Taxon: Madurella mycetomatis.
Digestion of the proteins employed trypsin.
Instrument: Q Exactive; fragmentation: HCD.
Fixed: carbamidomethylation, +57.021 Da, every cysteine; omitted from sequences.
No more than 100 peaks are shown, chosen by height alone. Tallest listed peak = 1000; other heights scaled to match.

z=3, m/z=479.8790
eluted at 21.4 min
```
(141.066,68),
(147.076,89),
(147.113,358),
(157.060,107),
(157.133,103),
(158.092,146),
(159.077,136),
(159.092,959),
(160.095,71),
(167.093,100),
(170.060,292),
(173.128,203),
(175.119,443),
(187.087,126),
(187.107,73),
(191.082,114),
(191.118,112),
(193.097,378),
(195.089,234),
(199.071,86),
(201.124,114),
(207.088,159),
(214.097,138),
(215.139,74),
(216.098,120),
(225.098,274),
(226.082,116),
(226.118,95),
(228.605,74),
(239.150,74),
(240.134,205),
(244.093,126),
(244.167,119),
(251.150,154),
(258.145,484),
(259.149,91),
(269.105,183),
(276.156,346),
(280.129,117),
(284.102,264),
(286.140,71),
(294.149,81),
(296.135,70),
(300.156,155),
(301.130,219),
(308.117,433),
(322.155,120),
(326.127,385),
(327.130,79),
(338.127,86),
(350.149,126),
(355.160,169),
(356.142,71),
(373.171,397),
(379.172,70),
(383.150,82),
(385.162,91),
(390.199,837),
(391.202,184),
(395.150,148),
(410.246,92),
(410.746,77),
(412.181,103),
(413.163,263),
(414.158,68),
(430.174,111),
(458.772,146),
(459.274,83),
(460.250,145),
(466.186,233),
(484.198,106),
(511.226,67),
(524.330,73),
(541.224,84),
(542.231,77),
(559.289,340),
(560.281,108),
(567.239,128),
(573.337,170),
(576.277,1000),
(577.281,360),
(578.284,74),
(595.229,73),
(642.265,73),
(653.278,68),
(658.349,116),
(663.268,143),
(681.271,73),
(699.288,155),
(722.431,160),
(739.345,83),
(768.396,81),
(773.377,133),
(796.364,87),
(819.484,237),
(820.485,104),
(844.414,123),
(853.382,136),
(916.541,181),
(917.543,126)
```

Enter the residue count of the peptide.
13 residues long.

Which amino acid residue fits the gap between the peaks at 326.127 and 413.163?
Gap: 87.036 | Match: serine (S) | Residue mass: 87.032

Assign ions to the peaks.
141.066 -> int SA-H2O, 147.113 -> y1, 159.077 -> int SA, 159.092 -> imm. W, 160.095 -> imm. W M+1, 187.087 -> y3-NH3++, 207.088 -> b4++, 216.098 -> int TGG, 225.098 -> int HS, 226.082 -> int NE-H2O, 244.093 -> int NE, 258.145 -> y2-H2O, 259.149 -> y2-H2O M+1, 269.105 -> int MH, 276.156 -> y2, 280.129 -> y4-NH3++, 296.135 -> int HSA, 301.130 -> int WN, 308.117 -> b3-H2O, 326.127 -> b3, 327.130 -> b3 M+1, 338.127 -> int MHS-H2O, 350.149 -> b8++, 356.142 -> int MHS, 373.171 -> y3-NH3, 390.199 -> y3, 391.202 -> y3 M+1, 395.150 -> b4-H2O, 413.163 -> b4, 430.174 -> int WNE, 466.186 -> b5-H2O, 484.198 -> b5, 567.239 -> b6-H2O, 576.277 -> y4, 577.281 -> y4 M+1, 578.284 -> y4 M+2, 642.265 -> b7, 681.271 -> b8-H2O, 699.288 -> b8, 739.345 -> y5, 796.364 -> y6, 853.382 -> y7

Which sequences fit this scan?
GMHSATGGYWNEK
Confidence: almost certain, 99%

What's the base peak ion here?
The peak at m/z 576.277 is assigned to y4, which represents the last 4 residues (WNEK), charge 1+.

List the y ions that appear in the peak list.
y1, y2, y3, y4, y5, y6 and y7.

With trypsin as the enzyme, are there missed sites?
Missed sites: 0.

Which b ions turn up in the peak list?
b3, b4, b5, b7 and b8.